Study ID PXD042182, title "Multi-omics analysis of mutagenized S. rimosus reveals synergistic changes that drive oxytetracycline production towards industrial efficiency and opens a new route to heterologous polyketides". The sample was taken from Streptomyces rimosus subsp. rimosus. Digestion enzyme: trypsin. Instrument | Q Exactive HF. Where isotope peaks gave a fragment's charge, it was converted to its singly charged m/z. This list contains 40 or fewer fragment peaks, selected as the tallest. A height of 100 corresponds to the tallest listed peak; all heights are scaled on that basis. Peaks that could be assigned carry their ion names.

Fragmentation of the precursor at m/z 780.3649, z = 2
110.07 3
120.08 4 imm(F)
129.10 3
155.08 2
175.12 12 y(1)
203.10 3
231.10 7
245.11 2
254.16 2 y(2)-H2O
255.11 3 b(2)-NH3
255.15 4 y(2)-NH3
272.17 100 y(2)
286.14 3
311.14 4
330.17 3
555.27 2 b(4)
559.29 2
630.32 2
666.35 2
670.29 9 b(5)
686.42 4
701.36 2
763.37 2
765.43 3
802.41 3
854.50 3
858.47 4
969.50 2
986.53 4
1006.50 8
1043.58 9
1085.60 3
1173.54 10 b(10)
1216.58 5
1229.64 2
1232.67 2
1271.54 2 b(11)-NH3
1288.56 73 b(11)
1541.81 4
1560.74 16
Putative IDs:
1. DRPWDFEVAGDPR - probable
Mods: none; Formula: C69H98N20O22; Bond coverage: 5 of 12; Protein: glycerophosphodiester phosphodiesterase (glpQ3, A0ABY3ZBL2); Location: 255-267; Organism: Streptomyces rimosus; Neutral mass: 1558.715 Da